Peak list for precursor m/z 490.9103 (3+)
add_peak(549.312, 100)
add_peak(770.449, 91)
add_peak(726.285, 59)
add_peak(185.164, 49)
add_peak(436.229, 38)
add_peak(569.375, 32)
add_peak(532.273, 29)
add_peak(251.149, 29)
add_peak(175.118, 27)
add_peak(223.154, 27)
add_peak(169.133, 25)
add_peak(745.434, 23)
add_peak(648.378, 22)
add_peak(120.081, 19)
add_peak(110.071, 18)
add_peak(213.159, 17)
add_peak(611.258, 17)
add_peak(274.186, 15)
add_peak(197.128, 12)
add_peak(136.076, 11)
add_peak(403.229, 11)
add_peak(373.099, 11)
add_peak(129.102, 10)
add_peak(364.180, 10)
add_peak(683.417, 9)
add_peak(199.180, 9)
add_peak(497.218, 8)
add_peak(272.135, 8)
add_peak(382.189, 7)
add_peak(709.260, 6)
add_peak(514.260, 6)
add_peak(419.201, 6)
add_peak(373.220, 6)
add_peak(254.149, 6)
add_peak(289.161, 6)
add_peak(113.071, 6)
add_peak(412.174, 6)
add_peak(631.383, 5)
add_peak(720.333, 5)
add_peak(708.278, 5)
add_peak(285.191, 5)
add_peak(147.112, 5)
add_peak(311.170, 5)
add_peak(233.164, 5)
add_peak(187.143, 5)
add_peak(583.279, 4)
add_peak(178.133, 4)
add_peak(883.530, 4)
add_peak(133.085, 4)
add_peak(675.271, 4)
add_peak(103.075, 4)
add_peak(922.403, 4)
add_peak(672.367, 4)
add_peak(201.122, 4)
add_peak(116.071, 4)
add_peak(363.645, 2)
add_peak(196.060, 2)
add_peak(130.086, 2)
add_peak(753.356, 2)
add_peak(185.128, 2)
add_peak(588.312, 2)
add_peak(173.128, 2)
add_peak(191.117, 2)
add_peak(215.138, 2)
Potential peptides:
#1 HIMDNDPVLFNR: very strong, 99%
PTMs: none; Molecular formula: C64H99N19O19S; Theoretical neutral mass: 1469.7085 Da; Precursor mass error: +0.4 ppm; Explained intensity: 62%; Measured neutral mass: 1469.709 Da
Annotation: y1 at 175.12, y2 at 289.16, y3 at 436.23, y4 at 549.31, y5 at 648.38, y6 at 745.43, y6^2 at 373.22, b2 at 251.15, b3 at 382.19, b4 at 497.22, b5 at 611.26, b6 at 726.29, b6^2 at 363.65, b7^2 at 412.17, b8 at 922.40, y2-NH3 at 272.14, y3-NH3 at 419.20, b3-H2O at 364.18, b6-H2O at 708.28, b6-NH3 at 709.26, a2 at 223.15, internal-PV-CO at 169.13, internal-VL-CO at 185.16, internal-PV at 197.13, internal-VL at 213.16, imm(H) at 110.07, imm(F) at 120.08

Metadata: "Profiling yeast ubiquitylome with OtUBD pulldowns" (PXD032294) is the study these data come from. This sample is of Saccharomyces cerevisiae origin. Sample conditions: material: whole cell lysate, affinity pulldown eluate; medium: YPD; time: mid-exponential phase. For digestion, trypsin was used. Recorded on Q Exactive.